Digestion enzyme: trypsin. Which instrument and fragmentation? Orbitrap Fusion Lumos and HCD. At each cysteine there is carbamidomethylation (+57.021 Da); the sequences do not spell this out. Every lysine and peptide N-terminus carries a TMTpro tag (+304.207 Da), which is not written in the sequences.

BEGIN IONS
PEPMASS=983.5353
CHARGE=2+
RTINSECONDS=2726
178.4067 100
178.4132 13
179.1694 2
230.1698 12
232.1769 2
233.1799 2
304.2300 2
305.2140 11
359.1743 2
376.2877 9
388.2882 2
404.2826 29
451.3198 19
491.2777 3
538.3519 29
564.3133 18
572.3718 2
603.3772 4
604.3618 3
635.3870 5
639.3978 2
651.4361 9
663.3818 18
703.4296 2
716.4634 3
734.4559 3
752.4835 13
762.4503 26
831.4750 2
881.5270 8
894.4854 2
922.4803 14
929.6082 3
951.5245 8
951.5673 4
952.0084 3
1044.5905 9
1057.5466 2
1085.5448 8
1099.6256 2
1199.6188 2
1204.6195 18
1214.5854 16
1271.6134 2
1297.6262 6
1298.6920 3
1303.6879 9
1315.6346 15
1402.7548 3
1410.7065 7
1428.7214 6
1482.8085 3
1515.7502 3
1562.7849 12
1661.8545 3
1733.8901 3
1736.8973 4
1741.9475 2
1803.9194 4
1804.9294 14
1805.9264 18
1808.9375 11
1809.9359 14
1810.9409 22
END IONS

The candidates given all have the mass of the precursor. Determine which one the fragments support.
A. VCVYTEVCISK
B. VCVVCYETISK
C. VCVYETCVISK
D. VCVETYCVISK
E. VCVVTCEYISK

VCVVCYETISK, candidate B.

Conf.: 0.99
Fragment ions: 305.2140 tag ion, 359.1743 int(CVV), 376.2877 a1, 404.2826 b1, 451.3198 y1, 538.3519 y2, 564.3133 b2, 635.3870 a3, 651.4361 y3, 663.3818 b3, 734.4559 a4, 752.4835 y4, 762.4503 b4, 881.5270 y5, 894.4854 a5, 922.4803 b5, 1044.5905 y6, 1057.5466 a6, 1085.5448 b6, 1204.6195 y7, 1214.5854 b7, 1297.6262 b8-H2O, 1303.6879 y8, 1315.6346 b8, 1402.7548 y9, 1410.7065 b9-H2O, 1428.7214 b9, 1515.7502 b10, 1562.7849 y10